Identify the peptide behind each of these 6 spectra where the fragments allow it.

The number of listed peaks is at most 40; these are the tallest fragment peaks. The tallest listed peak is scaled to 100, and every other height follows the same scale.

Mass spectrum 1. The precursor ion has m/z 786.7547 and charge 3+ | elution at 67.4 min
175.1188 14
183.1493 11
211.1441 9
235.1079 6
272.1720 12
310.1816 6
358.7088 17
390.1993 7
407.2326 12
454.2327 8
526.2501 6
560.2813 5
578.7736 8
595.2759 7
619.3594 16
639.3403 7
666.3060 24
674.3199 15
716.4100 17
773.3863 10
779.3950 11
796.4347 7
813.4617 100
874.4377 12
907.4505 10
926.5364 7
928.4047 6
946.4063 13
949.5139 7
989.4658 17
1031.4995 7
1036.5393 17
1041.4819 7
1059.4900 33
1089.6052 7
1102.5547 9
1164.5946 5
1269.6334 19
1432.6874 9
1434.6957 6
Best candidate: EAFFH[Carbamidomethyl]QELPLYIPPPIFSR
Conf.: very low, 15%
Alternative assignments: [Carbamidomethyl]-EAFFHQELPLYIPPPIFSR (very low, 10%); EAFFHQE[Carbamidomethyl]LPLYIPPPIFSR (very low, 5%)
Peaks accounted for for the leading candidate:
175.1188,y1
183.1493,int LP-28
211.1441,int LP
235.1079,int FS
310.1816,y5^2
358.7088,y6^2
407.2326,y7^2
578.7736,b9^2
619.3594,y5
716.4100,y6
773.3863,b12^2
796.4347,y7-17
813.4617,y7
926.5364,y8
928.4047,b7-18
946.4063,b7
1031.4995,a8
1041.4819,b8-18
1059.4900,b8
1089.6052,y9
1269.6334,b10
1432.6874,b11

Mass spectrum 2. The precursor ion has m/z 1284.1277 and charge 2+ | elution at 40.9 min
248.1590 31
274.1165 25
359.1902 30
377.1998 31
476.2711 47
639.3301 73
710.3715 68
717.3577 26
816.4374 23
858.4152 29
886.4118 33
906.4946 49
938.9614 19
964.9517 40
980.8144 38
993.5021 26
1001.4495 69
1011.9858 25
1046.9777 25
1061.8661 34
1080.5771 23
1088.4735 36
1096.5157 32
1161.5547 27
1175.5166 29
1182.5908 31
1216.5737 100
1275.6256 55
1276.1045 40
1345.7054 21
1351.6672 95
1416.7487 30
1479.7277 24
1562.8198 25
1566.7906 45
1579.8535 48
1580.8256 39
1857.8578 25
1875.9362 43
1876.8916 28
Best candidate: SWASLFH[Carbamidomethyl]DSKPSSSSPVAYVETK
Conf.: moderate, 70%
Peaks accounted for:
248.1590,y2
274.1165,b2
359.1902,y3-18
377.1998,y3
476.2711,y4
639.3301,y5
710.3715,y6
858.4152,a7
886.4118,b7
906.4946,y8
964.9517,b18^2
993.5021,y9
1001.4495,b8
1011.9858,y18^2
1088.4735,b9
1216.5737,b10
1275.6256,precursor-17^2
1351.6672,y13
1566.7906,y15
1857.8578,b17
1875.9362,y17

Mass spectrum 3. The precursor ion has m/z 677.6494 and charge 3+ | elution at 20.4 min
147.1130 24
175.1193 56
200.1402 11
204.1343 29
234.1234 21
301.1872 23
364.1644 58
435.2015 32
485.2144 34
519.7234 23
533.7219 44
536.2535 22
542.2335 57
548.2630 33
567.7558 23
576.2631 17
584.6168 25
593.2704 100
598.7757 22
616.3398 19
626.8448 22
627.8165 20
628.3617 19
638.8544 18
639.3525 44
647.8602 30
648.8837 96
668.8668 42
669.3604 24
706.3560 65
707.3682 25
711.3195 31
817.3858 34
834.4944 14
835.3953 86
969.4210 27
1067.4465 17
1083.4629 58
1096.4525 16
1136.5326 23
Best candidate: TGVHH[Oxidation]YSGNNIELGTAC[Carbamidomethyl]GK
Conf.: very low, 35%
Alternative assignments: TGVH[Oxidation]HYSGNNIELGTAC[Carbamidomethyl]GK (very low, 35%)
Peaks accounted for for the leading candidate:
147.1130,y1
204.1343,y2
364.1644,y3
435.2015,y4
485.2144,b9^2
533.7219,b10-17^2
536.2535,y5
542.2335,b10^2
548.2630,b5
593.2704,y6
598.7757,b11^2
706.3560,y7
711.3195,b6
817.3858,y8-18
835.3953,y8
969.4210,b9
1083.4629,b10

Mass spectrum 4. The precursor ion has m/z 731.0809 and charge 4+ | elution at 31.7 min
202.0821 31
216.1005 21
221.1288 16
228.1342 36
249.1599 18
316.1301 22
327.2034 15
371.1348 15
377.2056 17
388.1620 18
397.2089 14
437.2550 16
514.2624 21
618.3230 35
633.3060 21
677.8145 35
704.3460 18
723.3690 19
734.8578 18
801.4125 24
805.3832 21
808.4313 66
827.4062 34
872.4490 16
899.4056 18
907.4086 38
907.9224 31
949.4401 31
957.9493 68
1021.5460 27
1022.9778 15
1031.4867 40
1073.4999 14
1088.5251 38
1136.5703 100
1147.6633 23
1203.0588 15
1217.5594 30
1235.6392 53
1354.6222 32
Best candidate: SNWEAGNTFTC[Carbamidomethyl]SVLHEGLH[Oxidation]NHHTEK
Conf.: very low, 35%
Alternative assignments: SNWEAGNTFTC[Carbamidomethyl]SVLHEGLHNH[Oxidation]HTEK (very low, 30%)
Peaks accounted for for the leading candidate:
202.0821,b2
316.1301,int WE
371.1348,b3-17
377.2056,y3
388.1620,b3
514.2624,y4
633.3060,y5-18
677.8145,y11^2
827.4062,y14^2
949.4401,y16-17^2
957.9493,y16^2
1022.9778,y17-17^2
1031.4867,y8
1073.4999,y18-17^2
1088.5251,y9
1203.0588,y21^2
1217.5594,y10
1354.6222,y11

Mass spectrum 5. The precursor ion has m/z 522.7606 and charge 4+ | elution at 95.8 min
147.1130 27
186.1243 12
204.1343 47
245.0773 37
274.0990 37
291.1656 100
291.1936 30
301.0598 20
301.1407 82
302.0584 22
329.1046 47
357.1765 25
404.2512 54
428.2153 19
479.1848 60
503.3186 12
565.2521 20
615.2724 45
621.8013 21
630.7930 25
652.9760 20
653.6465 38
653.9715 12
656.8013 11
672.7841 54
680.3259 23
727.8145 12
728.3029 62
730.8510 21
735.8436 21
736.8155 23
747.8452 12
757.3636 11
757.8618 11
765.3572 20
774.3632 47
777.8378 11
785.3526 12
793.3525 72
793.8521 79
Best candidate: IQDALSTVLQYAEDVLSGK + a calcium ion in place of two protons (+37.947 Da) (site open)
Conf.: high, 90%
Peaks accounted for:
147.1130,y1
186.1243,y2-18
204.1343,y2
291.1656,y3
357.1765,b3
404.2512,y4
428.2153,b4
503.3186,y5
630.7930,y11^2
680.3259,y12^2
730.8510,y13^2
765.3572,y14-18^2
774.3632,y14^2

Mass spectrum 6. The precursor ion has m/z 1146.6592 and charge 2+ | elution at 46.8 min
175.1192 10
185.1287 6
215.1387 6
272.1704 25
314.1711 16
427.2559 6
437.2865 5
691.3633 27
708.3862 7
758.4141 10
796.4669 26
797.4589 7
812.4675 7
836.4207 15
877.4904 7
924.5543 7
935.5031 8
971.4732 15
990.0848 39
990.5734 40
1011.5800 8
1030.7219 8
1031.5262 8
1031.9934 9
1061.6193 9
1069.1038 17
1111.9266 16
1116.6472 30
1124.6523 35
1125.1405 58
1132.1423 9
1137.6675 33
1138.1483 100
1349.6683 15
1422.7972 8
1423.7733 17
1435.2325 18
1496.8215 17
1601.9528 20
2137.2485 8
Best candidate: IAELLENVTLIHKPVSLQPR, carrying a sodium ion in place of a proton (+21.982 Da) at an undetermined site
Conf.: high, 90%
Peaks accounted for:
175.1192,y1
185.1287,b2
215.1387,int TL
272.1704,y2
314.1711,b3
427.2559,b4
691.3633,b6
796.4669,y7
797.4589,b14^2
924.5543,y8
990.0848,y17^2
1061.6193,y9
1138.1483,precursor-17^2
1601.9528,y14

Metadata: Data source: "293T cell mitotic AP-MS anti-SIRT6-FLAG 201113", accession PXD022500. The sample was obtained from Homo sapiens. Sample details: strain: HEK293T; material: cells; treatment: paclitaxel (mitotic arrest); time: mitosis; medium: DMEM with 10% fetal bovine serum; extract: anti-FLAG immunoprecipitation, in-gel digest. Protease for the digest: trypsin. Acquisition details: instrument Q Exactive HF, fragmentation HCD.